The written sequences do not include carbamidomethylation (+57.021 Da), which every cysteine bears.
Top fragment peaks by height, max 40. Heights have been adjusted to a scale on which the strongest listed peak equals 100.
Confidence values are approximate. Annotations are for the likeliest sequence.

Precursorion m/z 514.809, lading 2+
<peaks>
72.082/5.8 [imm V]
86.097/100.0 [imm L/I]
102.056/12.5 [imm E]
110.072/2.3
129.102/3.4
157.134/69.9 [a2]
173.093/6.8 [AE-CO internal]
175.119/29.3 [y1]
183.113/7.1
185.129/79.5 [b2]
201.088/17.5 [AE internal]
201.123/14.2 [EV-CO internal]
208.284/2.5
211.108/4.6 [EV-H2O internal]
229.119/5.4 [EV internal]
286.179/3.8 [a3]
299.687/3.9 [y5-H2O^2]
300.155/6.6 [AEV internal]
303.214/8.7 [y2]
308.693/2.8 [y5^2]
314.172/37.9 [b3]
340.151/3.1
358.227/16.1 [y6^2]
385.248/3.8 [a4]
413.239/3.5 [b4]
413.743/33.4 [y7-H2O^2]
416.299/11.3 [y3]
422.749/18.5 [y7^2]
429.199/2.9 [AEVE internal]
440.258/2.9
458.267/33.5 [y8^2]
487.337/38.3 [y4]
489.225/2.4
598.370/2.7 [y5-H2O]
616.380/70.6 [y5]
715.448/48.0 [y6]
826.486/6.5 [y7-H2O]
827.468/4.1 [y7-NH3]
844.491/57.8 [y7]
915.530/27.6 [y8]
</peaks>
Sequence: LAEVEALKR [0.99]
Molecular formula: C45H81N13O14 | Monoisotopic mass: 1027.6026 Da | Bonds covered: 8 of 8 | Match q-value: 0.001 | From protein: Prolyl hydroxylase EGLN2 (EGLN2, Q96KS0) | Position in protein: 207-215 | Organism: Homo sapiens | Observed mass: 1027.603 Da | Specificity: one end was not made by the enzyme

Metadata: Sample source (organism): Homo sapiens. Sample details: material: cell lysate GST pull-down; extract: GST affinity purification, tryptic peptides. Proteolysis: trypsin. MS2 spectra: HCD, acquired on Q Exactive.